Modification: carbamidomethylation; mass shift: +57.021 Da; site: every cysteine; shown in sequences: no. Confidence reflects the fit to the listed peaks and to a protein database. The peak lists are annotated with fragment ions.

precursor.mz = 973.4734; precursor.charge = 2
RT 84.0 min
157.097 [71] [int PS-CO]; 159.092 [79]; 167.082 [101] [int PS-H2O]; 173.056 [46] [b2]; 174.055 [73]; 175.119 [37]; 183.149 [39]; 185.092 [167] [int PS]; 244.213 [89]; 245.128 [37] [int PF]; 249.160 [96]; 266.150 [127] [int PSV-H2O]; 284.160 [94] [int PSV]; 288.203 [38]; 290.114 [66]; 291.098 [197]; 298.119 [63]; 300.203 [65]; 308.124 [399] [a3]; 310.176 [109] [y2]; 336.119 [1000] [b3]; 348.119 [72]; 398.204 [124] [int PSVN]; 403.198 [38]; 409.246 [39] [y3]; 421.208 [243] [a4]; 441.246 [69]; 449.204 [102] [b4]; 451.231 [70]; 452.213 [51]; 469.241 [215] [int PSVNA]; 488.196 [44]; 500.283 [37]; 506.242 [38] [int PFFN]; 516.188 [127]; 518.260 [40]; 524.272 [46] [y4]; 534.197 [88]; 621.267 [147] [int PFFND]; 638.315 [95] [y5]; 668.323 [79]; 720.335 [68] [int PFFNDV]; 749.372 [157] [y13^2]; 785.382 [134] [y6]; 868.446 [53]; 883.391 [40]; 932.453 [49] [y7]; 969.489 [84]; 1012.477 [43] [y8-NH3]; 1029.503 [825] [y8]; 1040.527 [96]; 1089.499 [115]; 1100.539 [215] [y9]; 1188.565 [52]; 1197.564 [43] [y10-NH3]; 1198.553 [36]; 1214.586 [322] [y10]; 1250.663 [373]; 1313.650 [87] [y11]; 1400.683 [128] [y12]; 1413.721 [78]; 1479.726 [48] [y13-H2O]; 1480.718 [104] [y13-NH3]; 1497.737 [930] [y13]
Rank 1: N(+0.98)GYIPSVNAPFFNDVYK, 0.95
Modifications: deamidation on N1
Chemical formula: C92H128N20O27
Error: +3.3 ppm
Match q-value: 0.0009
Protein: Phospholipase B-like (EHI_114320, C4M8M7)
Taxon: Entamoeba histolytica
Neutral mass: 1944.932 Da
Residues the ladder does not order: N1-G2, Y16-K17

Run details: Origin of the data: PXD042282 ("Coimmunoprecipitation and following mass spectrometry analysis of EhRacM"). Biological source: Entamoeba histolytica HM-1:IMSS. Sample details: strain: HM-1:IMSS; material: trophozoites; genotype: HA-EhRacM overexpression; treatment: DSP crosslinking; medium: BIS medium; extract: anti-HA co-immunoprecipitation eluate. Proteolytic enzyme: trypsin. The instrument was Orbitrap Fusion Lumos.